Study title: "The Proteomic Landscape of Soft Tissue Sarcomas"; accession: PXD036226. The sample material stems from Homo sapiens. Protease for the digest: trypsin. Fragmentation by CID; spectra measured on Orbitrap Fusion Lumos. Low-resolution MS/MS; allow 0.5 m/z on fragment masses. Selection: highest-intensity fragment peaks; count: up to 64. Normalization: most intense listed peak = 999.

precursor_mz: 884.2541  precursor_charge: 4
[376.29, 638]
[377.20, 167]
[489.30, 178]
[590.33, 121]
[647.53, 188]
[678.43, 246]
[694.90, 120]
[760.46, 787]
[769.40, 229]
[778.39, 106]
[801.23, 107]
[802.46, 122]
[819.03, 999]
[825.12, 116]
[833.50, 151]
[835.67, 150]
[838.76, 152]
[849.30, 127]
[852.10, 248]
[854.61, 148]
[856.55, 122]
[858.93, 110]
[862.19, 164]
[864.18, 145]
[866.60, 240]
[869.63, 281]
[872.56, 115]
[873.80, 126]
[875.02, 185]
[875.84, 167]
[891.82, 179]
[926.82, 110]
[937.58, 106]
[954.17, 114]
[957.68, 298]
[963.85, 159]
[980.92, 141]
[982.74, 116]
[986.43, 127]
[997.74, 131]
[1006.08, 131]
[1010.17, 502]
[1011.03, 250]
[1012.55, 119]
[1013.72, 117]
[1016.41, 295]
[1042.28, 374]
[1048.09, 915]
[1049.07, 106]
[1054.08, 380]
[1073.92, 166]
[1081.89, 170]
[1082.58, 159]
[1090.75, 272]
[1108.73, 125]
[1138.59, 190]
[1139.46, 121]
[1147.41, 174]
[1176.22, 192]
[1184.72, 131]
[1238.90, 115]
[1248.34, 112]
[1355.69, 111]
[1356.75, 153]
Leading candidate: [+229.1629]-LLEQGLETQNPTQVGTALQVFYNLGTLK[+229.1629], 0.90
PTMs: a TMT 6/10/11-plex tag on the N-terminus and a TMT 6/10/11-plex tag on K28
Chemical formula: C154[13C]8H263N37[15N]2O48
Theoretical neutral mass: 3532.9547 Da
Bond coverage: 9 of 27
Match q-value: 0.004
Protein match: Conserved oligomeric Golgi complex subunit 5 (COG5, Q9UP83)
Protein's organism: Homo sapiens
Observed mass: 3532.987 Da
Order taken from the database: L1-E7, T8-Q9, P11-V20, F21-N23
Assignments:
760.46  y5
376.29  y1
866.60  b6-NH3
647.53  y4
489.30  y2
1147.41  y19^2
377.20  y1 13C
1184.72  y8
856.55  y6-H2O
590.33  y3
1012.55  b7
1355.69  b10